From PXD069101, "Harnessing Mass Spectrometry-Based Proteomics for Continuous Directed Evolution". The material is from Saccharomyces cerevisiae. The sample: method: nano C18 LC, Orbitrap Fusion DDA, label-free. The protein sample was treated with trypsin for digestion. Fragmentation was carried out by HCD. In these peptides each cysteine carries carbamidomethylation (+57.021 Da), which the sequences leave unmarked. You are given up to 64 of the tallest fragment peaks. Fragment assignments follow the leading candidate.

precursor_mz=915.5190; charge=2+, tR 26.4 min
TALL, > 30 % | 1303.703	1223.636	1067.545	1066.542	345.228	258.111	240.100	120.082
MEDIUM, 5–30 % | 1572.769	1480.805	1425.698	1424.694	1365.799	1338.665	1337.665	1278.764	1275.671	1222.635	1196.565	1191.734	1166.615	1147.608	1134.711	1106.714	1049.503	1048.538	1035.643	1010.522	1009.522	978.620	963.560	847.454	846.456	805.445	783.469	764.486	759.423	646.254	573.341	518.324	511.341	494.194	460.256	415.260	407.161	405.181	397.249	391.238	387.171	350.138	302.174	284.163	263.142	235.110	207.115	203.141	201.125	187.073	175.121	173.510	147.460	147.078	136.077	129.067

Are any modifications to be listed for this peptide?
The answer is no.

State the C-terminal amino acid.
The residue is leucine or isoleucine (L/I).

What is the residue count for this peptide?
Number of residues: 18.

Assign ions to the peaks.
203.14	y2
1222.64	y13
511.34	b4
764.49	b7
978.62	b9
1035.64	b10
518.32	b10++
1134.71	b11
1191.73	b12
1278.76	b13
1365.80	b14
1048.54	y11-H2O
1147.61	y12-H2O
805.45	b16-H2O++
1106.71	a11
350.14	int(SFD)
120.08	immonium F

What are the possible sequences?
QLLRPGVTLGVGSSFDAL
Confidence: almost certain, 98%